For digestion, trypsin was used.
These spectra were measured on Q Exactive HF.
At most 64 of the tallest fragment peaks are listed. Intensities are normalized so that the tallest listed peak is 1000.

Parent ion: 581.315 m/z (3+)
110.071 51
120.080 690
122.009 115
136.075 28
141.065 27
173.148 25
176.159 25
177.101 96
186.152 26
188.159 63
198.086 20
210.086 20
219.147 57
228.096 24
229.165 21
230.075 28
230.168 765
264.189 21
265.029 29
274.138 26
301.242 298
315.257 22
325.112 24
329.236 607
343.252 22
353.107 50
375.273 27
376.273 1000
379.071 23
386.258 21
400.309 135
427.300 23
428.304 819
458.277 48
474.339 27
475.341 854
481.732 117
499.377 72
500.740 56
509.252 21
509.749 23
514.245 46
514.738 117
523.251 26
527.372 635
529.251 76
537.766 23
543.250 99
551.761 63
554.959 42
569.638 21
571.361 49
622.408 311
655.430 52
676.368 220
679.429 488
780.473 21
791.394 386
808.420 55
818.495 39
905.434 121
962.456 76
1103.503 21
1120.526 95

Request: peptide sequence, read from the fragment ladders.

Precursor: m/z 581.315; charge: 3+; neutral mass: 1740.923 Da.

y-ion ladder, read starting at the C-terminus, from H2O plus a proton (19.018):
y1 376.273: +357.255 = K(+229.16)
y2 475.341: +99.068 = V
y3 622.408: +147.067 = F
y4 679.429: +57.021 = G
y5 780.473: +101.044 = T
Delta mass, final y ion to intact peptide (MH+): 961.46 = an unresolved gap

Here is the b series, read from the N-terminus and starting from a proton (1.007):
b1 329.236: +328.229 = V with the terminal +229.16
b2 428.304: +99.068 = V
b3 527.372: +99.068 = V
b4 676.368: +148.996 = C(+45.99)
b5 791.394: +115.026 = D
b6 905.434: +114.040 = N
b7 962.456: +57.022 = G
b9 1120.526: +158.070 = a mass that would fit A + S, or G + T
(MH+ - H2O) less the final b ion: 603.39 = an unresolved gap

The spectrum is assigned to (tmt)-VVVC(mmts)DNGTGFVK(tmt), calculated mass 1740.931 Da.

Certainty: secure
Peak labels:
- 376.27: y1
- 475.34: y2
- 622.41: y3
- 679.43: y4
- 780.47: y5
- 329.24: b1
- 428.30: b2
- 527.37: b3
- 676.37: b4
- 791.39: b5
- 905.43: b6
- 962.46: b7
- 1120.53: b9
- 1103.50: b9-NH3
- 301.24: a1
- 400.31: a2
- 499.38: a3
- 230.08: internal-DN
- 265.03: internal-C(mmts)D
- 379.07: internal-C(mmts)DN
- 120.08: imm F
- 230.17: cleaved tag